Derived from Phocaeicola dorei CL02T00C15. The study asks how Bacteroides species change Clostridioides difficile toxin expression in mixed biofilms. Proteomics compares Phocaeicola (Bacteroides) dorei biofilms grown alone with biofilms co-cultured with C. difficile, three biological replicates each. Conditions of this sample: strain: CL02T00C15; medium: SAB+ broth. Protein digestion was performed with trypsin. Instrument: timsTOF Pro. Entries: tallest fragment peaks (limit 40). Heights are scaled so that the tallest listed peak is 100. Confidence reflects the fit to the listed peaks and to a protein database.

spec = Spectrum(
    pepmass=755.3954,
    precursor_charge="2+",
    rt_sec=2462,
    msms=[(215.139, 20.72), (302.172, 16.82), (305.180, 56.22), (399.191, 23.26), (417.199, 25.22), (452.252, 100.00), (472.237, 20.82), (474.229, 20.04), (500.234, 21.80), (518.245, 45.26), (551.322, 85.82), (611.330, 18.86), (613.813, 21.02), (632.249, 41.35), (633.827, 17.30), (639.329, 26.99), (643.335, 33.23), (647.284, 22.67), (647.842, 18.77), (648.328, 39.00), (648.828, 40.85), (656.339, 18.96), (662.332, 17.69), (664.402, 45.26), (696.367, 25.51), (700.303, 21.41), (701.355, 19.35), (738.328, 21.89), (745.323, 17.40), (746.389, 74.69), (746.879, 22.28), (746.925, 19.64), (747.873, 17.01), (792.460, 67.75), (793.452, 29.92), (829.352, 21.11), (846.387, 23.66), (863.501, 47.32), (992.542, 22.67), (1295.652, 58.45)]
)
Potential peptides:
1. TISDTEAQIVFTGK 0.99
PTMs: none | Theoretical neutral mass: 1508.7722 Da | Share of listed intensity explained: 69% | Bonds covered: 10 of 13 | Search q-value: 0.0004 | Residues whose order the peaks leave open: T1-I2, T12-K14
Peak labels:
- 215.14: b2
- 302.17: b3
- 305.18: y3
- 399.19: b4-H2O
- 417.20: b4
- 452.25: y4
- 500.23: b5-H2O
- 518.25: b5
- 551.32: y5
- 639.33: y12-H2O^2
- 647.28: b6
- 648.33: y12^2
- 648.83: y12^2 13C
- 664.40: y6
- 746.39: p-H2O^2
- 746.88: p-NH3^2
- 792.46: y7
- 829.35: b8-NH3
- 846.39: b8
- 863.50: y8
- 992.54: y9
- 1295.65: y12